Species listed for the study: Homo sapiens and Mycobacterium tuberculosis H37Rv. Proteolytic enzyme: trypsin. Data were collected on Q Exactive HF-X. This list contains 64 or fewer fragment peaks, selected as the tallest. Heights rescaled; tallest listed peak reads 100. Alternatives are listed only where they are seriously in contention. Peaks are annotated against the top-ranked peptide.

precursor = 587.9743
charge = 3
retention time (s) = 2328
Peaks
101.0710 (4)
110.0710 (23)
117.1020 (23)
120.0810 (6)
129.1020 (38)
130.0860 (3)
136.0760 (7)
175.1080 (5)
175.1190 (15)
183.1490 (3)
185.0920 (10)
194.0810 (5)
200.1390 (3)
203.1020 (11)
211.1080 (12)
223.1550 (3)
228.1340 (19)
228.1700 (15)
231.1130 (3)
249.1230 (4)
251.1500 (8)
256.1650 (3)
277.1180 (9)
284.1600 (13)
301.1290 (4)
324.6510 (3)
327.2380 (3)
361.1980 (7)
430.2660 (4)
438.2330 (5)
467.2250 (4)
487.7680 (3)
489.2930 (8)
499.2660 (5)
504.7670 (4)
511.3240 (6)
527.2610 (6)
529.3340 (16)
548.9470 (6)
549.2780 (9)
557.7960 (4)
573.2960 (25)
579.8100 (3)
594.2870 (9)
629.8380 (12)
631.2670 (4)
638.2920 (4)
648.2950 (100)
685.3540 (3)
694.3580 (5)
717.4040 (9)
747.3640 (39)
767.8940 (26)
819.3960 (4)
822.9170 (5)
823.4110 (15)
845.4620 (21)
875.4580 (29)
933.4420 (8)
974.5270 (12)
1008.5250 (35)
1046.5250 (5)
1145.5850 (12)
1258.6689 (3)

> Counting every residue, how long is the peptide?
The peptide is 13 residues long.

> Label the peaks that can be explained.
175.1190 → y1+ +R
361.1980 → y2+ +W
489.2930 → y3+ +K
717.4040 → y5+ +EV
845.4620 → y6+ +Q
1008.5250 → y7+ +Y
504.7670 → y7++
1145.5850 → y8+ +H
573.2960 → y8++
1258.6689 → y9+ +L
629.8380 → y9++
694.3580 → y10++ +E
767.8940 → y11++ +F
228.1340 → b2+ +VQ
685.3540 → y10-H2O++
822.9170 → y12-H2O++
823.4110 → y12-NH3++
211.1080 → b2-NH3+
200.1390 → a2+
527.2610 → int FELH
101.0710 → immonium Q
110.0710 → immonium H
120.0810 → immonium F
136.0760 → immonium Y

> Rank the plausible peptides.
1) VQFELHYQEVKWR	0.99

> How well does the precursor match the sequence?
Referenced to the computed m/z of 587.9739, the error is +0.7 ppm.

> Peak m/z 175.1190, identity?
mz=175.1190; ion=y1+; description=the last residue (R), charge 1+